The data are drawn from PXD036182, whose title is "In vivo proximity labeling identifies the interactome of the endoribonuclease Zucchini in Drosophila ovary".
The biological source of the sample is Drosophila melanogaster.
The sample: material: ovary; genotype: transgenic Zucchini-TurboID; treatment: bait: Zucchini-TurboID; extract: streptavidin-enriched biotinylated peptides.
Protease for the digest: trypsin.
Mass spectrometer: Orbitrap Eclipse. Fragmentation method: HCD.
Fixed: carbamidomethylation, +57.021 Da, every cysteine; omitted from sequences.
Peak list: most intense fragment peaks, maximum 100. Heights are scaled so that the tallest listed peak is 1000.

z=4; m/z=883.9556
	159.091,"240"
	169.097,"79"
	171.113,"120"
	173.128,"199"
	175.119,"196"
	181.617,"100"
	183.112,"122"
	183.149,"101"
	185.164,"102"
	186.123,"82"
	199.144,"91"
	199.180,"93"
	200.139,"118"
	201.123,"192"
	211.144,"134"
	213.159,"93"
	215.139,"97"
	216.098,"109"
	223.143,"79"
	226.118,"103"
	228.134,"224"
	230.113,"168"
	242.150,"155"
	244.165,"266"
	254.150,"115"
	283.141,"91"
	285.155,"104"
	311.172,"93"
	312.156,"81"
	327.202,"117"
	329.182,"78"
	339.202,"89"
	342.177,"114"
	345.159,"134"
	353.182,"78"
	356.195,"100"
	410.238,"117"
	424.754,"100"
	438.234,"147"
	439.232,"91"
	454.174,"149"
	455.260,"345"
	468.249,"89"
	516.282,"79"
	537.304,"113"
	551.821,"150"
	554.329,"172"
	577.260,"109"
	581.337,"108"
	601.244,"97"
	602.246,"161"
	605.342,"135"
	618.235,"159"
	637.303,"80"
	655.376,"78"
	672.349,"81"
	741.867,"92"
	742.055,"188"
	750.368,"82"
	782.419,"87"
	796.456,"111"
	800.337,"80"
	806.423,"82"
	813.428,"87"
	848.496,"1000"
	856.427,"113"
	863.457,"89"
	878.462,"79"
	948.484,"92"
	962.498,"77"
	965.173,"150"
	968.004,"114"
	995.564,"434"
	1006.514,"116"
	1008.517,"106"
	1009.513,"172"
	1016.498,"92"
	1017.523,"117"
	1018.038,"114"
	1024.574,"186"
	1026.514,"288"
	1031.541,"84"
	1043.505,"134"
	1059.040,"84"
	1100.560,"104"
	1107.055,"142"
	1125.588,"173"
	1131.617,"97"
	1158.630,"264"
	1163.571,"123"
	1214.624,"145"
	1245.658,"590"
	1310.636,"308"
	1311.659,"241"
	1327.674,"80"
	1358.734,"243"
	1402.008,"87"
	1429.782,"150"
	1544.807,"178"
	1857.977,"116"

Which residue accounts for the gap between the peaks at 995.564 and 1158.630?
Spacing 163.066 -> tyrosine (Y), residue mass 163.063.

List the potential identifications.
AVGNIVTGSDEQTQVVLNYDALSYFPGLLSHPK - 99%

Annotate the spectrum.
848.496: y8 | 1245.658: y11 | 995.564: y9 | 455.260: b5 | 244.165: y2 | 1158.630: y10 | 1358.734: y12 | 228.134: b3 | 1544.807: y14 | 554.329: b6 | 1429.782: y13 | 438.234: b5-NH3 | 605.342: int PGLLSH | 1043.505: b11 | 171.113: b2 | 200.139: a3 | 327.202: int NIV | 342.177: b4 | 968.004: y17(2+) | 537.304: b6-NH3 | 581.337: y5 | 285.155: int GNI | 226.118: y4-NH3(2+) | 424.754: y8(2+) | 311.172: int TQV-H2O | 339.202: y6-NH3(2+) | 329.182: int TQV | 655.376: b7

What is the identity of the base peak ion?
The ion y8 gives the peak at m/z 848.496; it corresponds to the last 8 residues (PGLLSHPK), charge 1+.

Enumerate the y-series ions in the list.
y2, y5, y8, y9, y10, y11, y12, y13, y14 and y17.

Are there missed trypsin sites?
No site was missed.